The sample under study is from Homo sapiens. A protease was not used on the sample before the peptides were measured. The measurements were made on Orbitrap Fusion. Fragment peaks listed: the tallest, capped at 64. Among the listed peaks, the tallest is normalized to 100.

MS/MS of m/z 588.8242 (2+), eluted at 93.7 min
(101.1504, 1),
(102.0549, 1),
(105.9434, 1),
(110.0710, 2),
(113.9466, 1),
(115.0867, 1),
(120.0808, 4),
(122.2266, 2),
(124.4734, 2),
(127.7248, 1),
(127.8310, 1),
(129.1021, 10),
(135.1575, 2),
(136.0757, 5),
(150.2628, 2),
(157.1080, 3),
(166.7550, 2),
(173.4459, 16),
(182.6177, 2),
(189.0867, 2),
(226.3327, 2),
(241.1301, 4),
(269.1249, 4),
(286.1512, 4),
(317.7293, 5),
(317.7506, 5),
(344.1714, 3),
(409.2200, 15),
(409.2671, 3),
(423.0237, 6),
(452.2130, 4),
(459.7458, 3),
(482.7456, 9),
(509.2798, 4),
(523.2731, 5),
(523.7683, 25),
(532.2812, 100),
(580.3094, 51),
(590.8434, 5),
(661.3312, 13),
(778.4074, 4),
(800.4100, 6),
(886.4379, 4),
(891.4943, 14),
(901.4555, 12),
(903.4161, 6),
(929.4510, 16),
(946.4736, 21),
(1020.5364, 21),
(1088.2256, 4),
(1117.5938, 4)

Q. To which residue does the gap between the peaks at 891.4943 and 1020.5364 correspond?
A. The two peaks differ by 129.0421; this matches glutamate (E), residue mass 129.0426.

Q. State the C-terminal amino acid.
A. L/I, that is, leucine or isoleucine.

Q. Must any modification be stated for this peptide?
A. No, there is none to report.

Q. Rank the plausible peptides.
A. REFVEREVI - 99%

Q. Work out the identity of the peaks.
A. 102.0549 immonium E | 120.0808 immonium F | 269.1249 b2-NH3 | 286.1512 b2 | 409.2200 b6++ | 523.2731 b8++ | 580.3094 parent-NH3++ | 661.3312 b5 | 800.4100 b6-NH3 | 891.4943 y7 | 929.4510 b7-NH3 | 946.4736 b7 | 1020.5364 y8

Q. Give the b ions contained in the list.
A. b2, b5, b6, b7 and b8.

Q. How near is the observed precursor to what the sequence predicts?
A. The error is +3.4 ppm, given a calculated m/z of 588.8222.

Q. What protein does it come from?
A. Large ribosomal subunit protein mL43 (MRPL43, Q8N983), residues 44 to 52.